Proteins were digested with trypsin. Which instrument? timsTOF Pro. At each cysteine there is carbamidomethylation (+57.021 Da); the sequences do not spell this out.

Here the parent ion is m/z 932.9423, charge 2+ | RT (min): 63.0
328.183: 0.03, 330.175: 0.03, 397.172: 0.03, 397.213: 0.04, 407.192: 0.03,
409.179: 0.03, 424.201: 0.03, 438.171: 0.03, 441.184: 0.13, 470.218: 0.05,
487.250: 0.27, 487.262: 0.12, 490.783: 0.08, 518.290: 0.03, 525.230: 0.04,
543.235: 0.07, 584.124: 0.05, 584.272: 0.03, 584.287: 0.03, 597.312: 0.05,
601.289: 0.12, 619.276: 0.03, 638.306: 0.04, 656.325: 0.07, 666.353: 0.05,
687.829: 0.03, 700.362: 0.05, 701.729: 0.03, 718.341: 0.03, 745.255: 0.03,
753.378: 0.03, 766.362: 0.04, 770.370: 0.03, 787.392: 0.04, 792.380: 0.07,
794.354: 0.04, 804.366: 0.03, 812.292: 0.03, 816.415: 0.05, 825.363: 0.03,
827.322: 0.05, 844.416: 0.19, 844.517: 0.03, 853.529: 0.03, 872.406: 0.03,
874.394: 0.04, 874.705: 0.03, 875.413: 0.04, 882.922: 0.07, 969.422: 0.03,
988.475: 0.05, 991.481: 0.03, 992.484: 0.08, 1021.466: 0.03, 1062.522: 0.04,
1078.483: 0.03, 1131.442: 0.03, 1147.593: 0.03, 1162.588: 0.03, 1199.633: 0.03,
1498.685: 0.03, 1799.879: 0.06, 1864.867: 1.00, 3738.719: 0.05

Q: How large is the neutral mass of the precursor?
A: With 1.00728 as the proton mass, (m/z − 1.00728) × 2 = 1863.870 Da.

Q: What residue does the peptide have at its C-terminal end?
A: K, that is, lysine.

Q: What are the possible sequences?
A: TPESQLM[+15.9949]AFGSVNPNEK
Estimated probability: 99%

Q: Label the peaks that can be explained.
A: 487.250 y4, 601.289 y5, 700.362 y6, 787.392 y7, 844.416 y8, 991.481 y9, 1062.522 y10, 543.235 b5, 656.325 b6, 874.394 b8, 1021.466 b9, 1078.483 b10, 470.218 y4-17, 584.272 y5-17, 770.370 y7-17, 825.363 y15-17^2, 397.172 b4-18, 525.230 b5-18, 638.306 b6-18, 1864.867 p

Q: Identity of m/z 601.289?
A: The peak at m/z 601.289 is y5: the last 5 residues (NPNEK), charge 1+.

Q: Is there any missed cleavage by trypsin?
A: Zero missed sites.

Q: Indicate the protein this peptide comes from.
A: Putative glycine dehydrogenase (decarboxylating), mitochondrial (gcv2, Q09785), residues 101 to 117.

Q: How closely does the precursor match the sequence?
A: The m/z should be 932.9409 in theory, so the error is +1.5 ppm.